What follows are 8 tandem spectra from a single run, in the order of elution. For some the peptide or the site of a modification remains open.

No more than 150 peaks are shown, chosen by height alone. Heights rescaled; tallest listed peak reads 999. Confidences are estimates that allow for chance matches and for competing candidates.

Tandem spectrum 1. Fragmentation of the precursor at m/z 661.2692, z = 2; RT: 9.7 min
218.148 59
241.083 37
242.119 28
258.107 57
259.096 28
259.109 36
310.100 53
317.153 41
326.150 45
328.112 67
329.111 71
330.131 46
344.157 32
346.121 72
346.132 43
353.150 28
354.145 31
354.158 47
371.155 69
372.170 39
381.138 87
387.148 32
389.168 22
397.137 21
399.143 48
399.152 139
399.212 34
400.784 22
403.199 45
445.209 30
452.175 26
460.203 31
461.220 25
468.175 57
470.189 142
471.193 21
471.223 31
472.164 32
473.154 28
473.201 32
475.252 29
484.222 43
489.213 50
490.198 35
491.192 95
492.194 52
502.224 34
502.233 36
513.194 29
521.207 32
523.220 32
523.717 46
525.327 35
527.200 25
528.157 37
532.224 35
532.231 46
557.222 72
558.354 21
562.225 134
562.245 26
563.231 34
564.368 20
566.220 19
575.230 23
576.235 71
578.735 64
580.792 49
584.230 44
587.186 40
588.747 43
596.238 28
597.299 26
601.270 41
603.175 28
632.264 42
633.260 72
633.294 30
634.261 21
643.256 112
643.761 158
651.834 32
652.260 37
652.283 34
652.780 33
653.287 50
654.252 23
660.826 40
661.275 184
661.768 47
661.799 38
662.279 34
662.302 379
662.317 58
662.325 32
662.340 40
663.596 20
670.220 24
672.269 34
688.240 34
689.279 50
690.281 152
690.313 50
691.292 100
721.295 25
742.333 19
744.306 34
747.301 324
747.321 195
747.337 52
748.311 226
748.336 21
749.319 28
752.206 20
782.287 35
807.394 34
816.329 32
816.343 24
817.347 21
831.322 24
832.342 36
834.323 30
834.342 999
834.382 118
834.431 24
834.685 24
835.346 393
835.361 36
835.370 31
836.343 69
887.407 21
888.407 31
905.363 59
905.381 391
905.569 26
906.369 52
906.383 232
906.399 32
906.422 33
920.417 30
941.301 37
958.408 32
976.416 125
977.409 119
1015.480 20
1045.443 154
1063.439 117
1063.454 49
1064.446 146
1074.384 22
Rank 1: EESAASGGAAY(ph)TK
Certainty: high, 99%
Fragment assignments:
y3	491.192
y4	562.225
y5	633.260
y6	690.281
y7	747.301
y8	834.342
y9	905.381
y10	976.416
y11	1063.439
y11++	532.224
b2	259.096
b3	346.121
b6	575.230
b7	632.264
b8	689.279
b11	1074.384
y6-H2O	672.269
y8-H2O	816.329
y10-H2O	958.408
y11-H2O	1045.443
y11-H2O++	523.220
y11-NH3++	523.717
b2-H2O	241.083
b3-H2O	328.112
b4-H2O	399.152
b5-H2O	470.189
b6-H2O	557.222
a8	661.275
parent-H2O++	652.260
b5-H2O M+1	471.193
y3 M+1	492.194
y4 M+1	563.231
y5 M+1	634.261
a8 M+1	662.279
y9 M+1	906.383
y11 M+1	1064.446

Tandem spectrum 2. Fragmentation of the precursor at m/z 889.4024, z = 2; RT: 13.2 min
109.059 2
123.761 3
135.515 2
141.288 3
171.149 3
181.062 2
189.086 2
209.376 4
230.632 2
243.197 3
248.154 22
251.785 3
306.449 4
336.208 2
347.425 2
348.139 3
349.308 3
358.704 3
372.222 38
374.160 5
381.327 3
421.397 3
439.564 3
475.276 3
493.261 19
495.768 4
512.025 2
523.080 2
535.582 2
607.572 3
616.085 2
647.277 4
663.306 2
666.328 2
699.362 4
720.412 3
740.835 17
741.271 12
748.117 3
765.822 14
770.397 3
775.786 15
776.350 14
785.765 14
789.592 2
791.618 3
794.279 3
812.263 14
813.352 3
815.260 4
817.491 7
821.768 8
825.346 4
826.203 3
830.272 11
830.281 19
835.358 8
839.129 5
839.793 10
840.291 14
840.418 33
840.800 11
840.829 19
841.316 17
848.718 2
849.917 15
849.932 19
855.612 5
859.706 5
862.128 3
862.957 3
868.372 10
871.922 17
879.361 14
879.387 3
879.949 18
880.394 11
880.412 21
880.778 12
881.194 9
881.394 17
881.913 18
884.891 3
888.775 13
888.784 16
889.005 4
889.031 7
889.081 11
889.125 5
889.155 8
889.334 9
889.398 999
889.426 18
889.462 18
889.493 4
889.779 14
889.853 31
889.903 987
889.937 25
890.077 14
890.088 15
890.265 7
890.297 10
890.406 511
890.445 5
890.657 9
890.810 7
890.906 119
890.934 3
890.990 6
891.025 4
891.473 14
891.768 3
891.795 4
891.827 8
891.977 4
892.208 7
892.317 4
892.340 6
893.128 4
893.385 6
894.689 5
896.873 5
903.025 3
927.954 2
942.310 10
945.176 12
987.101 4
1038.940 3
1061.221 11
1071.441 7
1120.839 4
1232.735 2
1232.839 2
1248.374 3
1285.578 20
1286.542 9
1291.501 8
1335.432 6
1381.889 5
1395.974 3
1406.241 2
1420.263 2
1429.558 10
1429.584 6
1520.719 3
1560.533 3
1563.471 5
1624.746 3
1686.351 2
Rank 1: KKDPETY(ph)EVDSGTTK
Certainty: fairly high, 95%
Fragment assignments:
y5	493.261
y14++	825.346
b3	372.222
b6	699.362
b8	1071.441
b12	1429.584
b13++	765.822
y11-H2O	1291.501
parent-H3PO4++	840.418
parent-H2O++	880.394
parent++	889.398

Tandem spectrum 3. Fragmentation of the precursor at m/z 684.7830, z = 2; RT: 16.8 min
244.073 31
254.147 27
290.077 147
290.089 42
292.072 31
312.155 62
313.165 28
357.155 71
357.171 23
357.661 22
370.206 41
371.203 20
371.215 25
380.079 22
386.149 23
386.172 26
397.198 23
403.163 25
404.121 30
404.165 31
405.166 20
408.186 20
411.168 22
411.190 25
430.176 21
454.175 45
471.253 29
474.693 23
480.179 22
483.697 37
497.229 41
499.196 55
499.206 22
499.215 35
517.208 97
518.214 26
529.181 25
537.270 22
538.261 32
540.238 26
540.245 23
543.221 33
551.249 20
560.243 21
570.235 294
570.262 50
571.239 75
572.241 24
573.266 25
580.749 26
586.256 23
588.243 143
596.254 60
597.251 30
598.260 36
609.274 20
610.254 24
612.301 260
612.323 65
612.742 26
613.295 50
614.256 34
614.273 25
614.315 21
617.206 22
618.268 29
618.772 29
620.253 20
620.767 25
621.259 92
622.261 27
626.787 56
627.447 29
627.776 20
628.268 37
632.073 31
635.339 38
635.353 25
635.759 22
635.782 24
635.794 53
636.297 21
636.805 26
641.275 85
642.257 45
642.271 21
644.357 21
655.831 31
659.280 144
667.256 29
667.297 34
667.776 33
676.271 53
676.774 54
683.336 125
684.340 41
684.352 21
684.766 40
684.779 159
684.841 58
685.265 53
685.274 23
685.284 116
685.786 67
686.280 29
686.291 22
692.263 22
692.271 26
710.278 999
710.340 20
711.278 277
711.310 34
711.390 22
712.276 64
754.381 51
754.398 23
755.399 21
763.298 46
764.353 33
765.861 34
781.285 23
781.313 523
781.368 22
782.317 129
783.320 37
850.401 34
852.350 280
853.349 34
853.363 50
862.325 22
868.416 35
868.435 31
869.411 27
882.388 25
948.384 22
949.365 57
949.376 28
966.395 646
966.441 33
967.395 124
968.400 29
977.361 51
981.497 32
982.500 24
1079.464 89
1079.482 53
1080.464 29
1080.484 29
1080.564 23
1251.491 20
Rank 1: EC(cam)INAAPDSPS(ph)K
Certainty: low, 55%
Could also be: EC(cam)INAAPDS(ph)PSK, low, 40%
Too few site-determining ions to place the modification firmly.
Fragment assignments under the best match:
y3	411.168
y6	710.278
y7	781.313
y8	852.350
y9	966.395
y9++	483.697
y10	1079.482
y10++	540.245
y11++	620.253
b2	290.077
b3	403.163
b4	517.208
b5	588.243
b6	659.280
y4-H2O	480.179
y6-H3PO4	612.301
y6-H2O	692.263
y7-H2O	763.298
y8-H3PO4	754.381
y9-H3PO4	868.416
y9-H2O	948.384
y9-NH3	949.365
y9-H2O++	474.693
y10-H3PO4	981.497
b4-H2O	499.196
b5-H2O	570.235
b6-H2O	641.275
b6-NH3	642.257
parent-H3PO4++	635.794
parent-NH3++	676.271
parent++	684.779
int. INAA	370.206
b4 M+1	518.214
b5-H2O M+1	571.239
b5-H2O M+2	572.241
parent-H3PO4++ M+1	636.297
parent-NH3++ M+1	676.774
y6 M+1	711.278
y6 M+2	712.276
y7 M+1	782.317
y7 M+2	783.320
y8 M+1	853.349
y9 M+1	967.395
y9 M+2	968.400
y10-H3PO4 M+1	982.500
y10 M+1	1080.484

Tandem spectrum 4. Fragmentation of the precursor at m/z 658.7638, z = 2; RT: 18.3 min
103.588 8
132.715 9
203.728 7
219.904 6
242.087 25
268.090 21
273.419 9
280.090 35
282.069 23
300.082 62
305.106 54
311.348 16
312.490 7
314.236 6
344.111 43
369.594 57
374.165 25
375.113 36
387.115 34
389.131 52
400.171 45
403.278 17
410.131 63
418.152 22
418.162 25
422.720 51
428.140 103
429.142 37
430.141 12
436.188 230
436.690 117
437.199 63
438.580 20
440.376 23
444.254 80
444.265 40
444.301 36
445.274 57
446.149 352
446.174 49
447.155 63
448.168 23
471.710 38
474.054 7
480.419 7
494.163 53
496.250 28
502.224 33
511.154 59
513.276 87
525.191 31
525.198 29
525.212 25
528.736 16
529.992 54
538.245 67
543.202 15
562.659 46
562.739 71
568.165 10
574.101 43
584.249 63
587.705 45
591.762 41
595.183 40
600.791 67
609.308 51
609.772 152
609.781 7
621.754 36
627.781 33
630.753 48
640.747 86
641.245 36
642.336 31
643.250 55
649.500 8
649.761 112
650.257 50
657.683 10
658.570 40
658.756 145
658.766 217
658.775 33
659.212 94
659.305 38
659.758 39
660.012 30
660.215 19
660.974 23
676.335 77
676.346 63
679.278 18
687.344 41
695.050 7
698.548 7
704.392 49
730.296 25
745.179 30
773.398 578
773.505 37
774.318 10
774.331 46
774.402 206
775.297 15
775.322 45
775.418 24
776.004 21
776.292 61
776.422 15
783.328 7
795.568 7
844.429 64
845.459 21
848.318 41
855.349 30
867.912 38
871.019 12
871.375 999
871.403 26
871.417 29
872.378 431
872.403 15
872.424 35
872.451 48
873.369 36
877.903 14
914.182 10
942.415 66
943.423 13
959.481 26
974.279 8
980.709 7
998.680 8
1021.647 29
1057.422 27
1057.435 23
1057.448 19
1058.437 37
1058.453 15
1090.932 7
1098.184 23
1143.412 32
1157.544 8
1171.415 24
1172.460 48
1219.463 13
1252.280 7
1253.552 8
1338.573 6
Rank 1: GSDDAPYS(ph)PTAR
Certainty: high, 98%
Fragment assignments:
y4	444.254
y6	774.331
y7	871.375
y7++	436.188
y8	942.415
y8++	471.710
y9	1057.435
y10	1172.460
b4	375.113
b5	446.149
b6	543.202
y5-H3PO4	513.276
y6-H3PO4	676.346
y7-H3PO4	773.398
y8-H3PO4	844.429
y8-H3PO4++	422.720
b5-H2O	428.140
b6-H2O	525.191
b8-H3PO4	775.297
parent-H3PO4++	609.772
parent-H2O++	649.761
parent++	658.756
int. SDDA	389.131
b5-H2O M+1	429.142
y7++ M+1	436.690
b5 M+1	447.155
parent-H2O++ M+1	650.257
y7 M+1	872.378
y8 M+1	943.423

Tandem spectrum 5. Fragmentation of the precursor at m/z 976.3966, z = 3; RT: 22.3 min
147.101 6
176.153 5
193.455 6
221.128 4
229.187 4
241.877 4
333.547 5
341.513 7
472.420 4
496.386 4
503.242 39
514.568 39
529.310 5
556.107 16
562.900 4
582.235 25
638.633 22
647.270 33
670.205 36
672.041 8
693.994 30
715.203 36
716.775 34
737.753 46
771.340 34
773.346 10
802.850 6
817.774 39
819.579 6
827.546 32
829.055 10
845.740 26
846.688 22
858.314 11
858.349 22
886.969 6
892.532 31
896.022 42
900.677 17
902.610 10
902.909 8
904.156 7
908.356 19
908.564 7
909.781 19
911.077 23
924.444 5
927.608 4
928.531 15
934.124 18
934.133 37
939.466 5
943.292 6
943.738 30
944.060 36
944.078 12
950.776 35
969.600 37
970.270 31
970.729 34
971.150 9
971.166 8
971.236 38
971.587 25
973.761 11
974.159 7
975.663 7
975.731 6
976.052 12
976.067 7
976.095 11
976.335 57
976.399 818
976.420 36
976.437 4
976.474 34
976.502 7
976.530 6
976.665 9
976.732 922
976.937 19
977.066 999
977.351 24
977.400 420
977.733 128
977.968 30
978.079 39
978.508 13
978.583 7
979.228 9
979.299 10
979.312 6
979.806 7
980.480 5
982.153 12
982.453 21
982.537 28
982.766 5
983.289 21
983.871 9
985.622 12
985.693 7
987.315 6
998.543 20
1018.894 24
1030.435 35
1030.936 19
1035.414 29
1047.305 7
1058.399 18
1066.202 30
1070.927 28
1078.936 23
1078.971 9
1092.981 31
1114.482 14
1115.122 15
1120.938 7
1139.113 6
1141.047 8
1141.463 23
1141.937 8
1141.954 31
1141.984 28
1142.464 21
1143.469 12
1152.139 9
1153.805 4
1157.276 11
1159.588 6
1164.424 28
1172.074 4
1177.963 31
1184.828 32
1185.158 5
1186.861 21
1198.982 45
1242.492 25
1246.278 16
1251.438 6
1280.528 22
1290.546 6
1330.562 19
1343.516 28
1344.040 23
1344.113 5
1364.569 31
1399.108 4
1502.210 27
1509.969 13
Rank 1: LQDSSDPDTGSEEEGSSRLS(ph)PPHS(ph)PR
Certainty: low, 50%
Could also be: LQDSSDPDTGSEEEGSS(ph)RLSPPHS(ph)PR, very low, 5%; LQDSSDPDTGSEEEGSS(ph)RLS(ph)PPHSPR, very low, 5%; LQDSSDPDTGSEEEGS(ph)SRLSPPHS(ph)PR, very low, 5%
Too few site-determining ions to place the modification firmly.
Fragment assignments under the best match:
y10++	647.270
y18++	1035.414
y20++	1141.463
y21++	1198.982
y22++	1242.492
y24++	1343.516
y24+++	896.022
b8	858.349
b20-H3PO4++	1030.435
b20-NH3++	1070.927
b21-H3PO4++	1078.971
parent-H3PO4+++	943.738
parent-NH3+++	970.729
parent+++	976.399
parent-H3PO4+++ M+1	944.078
b20-H3PO4++ M+1	1030.936

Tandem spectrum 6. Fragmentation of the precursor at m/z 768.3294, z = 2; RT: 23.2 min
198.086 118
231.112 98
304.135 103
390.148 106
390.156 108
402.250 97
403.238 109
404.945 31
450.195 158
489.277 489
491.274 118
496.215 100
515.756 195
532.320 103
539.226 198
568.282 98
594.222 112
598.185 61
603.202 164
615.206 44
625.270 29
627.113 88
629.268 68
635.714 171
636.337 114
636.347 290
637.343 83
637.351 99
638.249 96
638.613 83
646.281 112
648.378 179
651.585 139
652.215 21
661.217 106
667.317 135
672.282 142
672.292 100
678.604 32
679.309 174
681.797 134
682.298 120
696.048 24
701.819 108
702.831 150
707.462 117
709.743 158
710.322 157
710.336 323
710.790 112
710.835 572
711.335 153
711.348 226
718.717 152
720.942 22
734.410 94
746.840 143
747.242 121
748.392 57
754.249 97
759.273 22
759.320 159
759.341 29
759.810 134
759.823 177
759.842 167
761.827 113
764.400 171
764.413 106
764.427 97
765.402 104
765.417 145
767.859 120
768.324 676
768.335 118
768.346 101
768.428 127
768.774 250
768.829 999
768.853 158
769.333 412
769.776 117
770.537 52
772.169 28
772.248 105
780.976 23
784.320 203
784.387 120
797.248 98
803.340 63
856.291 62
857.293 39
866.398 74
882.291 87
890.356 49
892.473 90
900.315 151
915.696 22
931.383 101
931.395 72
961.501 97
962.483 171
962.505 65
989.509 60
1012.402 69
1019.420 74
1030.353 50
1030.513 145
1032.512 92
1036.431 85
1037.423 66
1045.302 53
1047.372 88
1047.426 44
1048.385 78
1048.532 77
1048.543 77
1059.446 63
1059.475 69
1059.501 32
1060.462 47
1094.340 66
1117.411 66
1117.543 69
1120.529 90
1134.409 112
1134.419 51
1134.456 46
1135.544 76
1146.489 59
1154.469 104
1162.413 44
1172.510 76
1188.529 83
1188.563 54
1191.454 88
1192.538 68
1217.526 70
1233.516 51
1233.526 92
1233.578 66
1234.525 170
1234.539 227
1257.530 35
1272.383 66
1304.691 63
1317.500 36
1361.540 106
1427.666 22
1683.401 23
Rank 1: SSQSSS(ph)QQFSGIGR
Certainty: medium, 80%
Could also be: SSQSS(ph)SQQFSGIGR, very low, 15%
Too few site-determining ions to place the modification firmly.
Fragment assignments under the best match:
y4	402.250
y5	489.277
y6	636.347
y7	764.400
y8	892.473
y9	1059.475
y10	1146.489
y11	1233.526
b4	390.156
b7	772.248
b8	900.315
b9	1047.372
b10	1134.409
b11	1191.454
b13	1361.540
y9-H3PO4	961.501
y10-H3PO4	1048.532
y11-H3PO4	1135.544
y11-H3PO4++	568.282
y12-H2O++	672.292
b7-H2O	754.249
b8-H2O	882.291
b9-NH3	1030.353
b10-H3PO4	1036.431
parent-H2O++	759.320
parent-NH3++	759.810
parent++	768.324
y6 M+1	637.351
parent-H2O++ M+1	759.823
y7 M+1	765.402
y9-H3PO4 M+1	962.505

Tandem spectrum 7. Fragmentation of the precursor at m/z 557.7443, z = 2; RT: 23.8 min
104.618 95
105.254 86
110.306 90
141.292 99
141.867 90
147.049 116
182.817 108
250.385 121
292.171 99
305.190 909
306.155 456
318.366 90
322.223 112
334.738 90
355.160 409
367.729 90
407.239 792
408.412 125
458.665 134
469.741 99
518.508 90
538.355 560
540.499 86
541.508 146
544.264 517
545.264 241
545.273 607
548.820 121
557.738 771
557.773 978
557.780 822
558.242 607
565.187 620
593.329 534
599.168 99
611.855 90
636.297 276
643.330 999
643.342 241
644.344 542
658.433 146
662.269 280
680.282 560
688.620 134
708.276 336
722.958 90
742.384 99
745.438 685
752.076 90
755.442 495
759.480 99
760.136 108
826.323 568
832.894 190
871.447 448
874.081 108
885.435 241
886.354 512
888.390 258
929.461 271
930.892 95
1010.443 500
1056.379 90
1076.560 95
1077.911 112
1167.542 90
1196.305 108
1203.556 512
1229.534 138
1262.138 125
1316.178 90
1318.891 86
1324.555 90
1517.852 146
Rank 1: DLY(ph)VHTMR
Certainty: high, 99%
Fragment assignments:
y2	306.155
y4	544.264
y5	643.330
y6	886.354
b5	708.276
parent++	557.738
y4 M+1	545.264
parent++ M+1	558.242

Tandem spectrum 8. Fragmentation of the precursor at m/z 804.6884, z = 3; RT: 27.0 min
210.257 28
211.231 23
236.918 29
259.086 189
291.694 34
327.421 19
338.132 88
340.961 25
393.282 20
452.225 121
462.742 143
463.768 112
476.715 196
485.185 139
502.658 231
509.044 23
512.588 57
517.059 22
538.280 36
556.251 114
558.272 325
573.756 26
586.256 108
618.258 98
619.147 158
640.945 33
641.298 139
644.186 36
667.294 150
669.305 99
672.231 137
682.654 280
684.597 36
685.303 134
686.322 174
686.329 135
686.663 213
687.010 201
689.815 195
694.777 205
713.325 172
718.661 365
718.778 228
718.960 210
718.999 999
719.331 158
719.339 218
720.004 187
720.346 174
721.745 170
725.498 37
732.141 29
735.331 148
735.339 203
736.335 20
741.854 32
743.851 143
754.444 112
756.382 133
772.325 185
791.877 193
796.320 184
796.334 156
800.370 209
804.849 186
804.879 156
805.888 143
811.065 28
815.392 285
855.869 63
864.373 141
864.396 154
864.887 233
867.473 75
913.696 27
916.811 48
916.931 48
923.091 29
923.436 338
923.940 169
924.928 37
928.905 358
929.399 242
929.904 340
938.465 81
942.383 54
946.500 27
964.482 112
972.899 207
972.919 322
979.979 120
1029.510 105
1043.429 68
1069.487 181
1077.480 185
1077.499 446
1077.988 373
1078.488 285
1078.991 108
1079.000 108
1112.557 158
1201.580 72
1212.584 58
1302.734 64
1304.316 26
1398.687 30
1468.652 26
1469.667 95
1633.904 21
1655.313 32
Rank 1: EEPLSEEEPC(cam)TSTAIAS(ph)PEKK
Certainty: fairly high, 85%
Fragment assignments:
y11	1212.584
y13	1469.667
y13++	735.339
y15++	864.373
y16++	928.905
y19++	1077.480
y19+++	718.661
b5	556.251
b6	685.303
y7-H3PO4	754.444
y9-H3PO4++	463.768
y15-H3PO4++	815.392
y15-NH3++	855.869
y17-H3PO4++	923.436
y18-H3PO4++	979.979
b3-H2O	338.132
b6-H2O	667.294
b7-H2O	796.334
int. EEEP	485.185
int. PC(cam)TSTA	618.258
y17-H3PO4++ M+1	923.940
y16++ M+1	929.399
y16++ M+2	929.904
y19++ M+1	1077.988
y19++ M+2	1078.488
y19++ M+3	1078.991

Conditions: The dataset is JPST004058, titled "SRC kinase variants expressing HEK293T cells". The specimen is from Homo sapiens. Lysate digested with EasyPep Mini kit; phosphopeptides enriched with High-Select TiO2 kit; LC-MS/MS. Sample conditions: strain: HEK293T; material: cell lysate; extract: TiO2 phosphopeptide enrichment. Digestion was done with trypsin.